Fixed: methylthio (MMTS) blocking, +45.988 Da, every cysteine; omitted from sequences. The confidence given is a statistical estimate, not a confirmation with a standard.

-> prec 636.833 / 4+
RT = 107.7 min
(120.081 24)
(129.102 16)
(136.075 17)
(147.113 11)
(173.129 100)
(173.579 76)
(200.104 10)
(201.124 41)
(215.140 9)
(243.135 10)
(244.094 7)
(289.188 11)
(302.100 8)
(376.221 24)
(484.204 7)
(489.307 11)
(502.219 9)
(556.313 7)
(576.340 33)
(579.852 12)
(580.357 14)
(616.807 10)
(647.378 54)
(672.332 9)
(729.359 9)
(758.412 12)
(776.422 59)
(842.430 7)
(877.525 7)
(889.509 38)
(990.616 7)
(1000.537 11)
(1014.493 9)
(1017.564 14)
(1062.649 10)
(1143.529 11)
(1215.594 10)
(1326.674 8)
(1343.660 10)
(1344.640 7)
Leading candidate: SLEGDLEDLKDQIAQLEASLSAAK (confidence 99%)
Chemical formula: C108H182N28O42
Theoretical neutral mass: 2543.2966 Da
Explained intensity: 69%
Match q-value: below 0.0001
Taxon: Mus musculus
Precursor neutral mass: 2543.303 Da
Residues the ladder does not order: S1-L2, E3-D5, L6-D11, I13-A14
Peak labels:
* 173.129 = a2
* 776.422 = y8
* 647.378 = y7
* 201.124 = b2
* 889.509 = y9
* 576.340 = y6
* 376.221 = y4
* 129.102 = y1-18
* 1017.564 = y10
* 758.412 = y8-18
* 289.188 = y3
* 147.113 = y1
* 489.307 = y5
* 1000.537 = y10-17
* 1343.660 = b12
* 243.135 = internal-LE
* 1215.594 = b11
* 200.104 = internal-AQ
* 502.219 = b5
* 672.332 = b12(2+)
* 215.140 = internal-LE-28
* 302.100 = internal-EGD
* 484.204 = b5-18
* 244.094 = internal-DQ

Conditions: The specimen is from Mus musculus. Recorded for this sample: material: lacrimal gland; strain: NOR/LtJ (NOD-derived); health: Sjögren's disease model (dry eye); time: 38 weeks of age; extract: urea lysate, S-Trap tryptic digest. The enzyme used for digestion was trypsin. Note that the data were acquired on Orbitrap Fusion ETD with HCD fragmentation.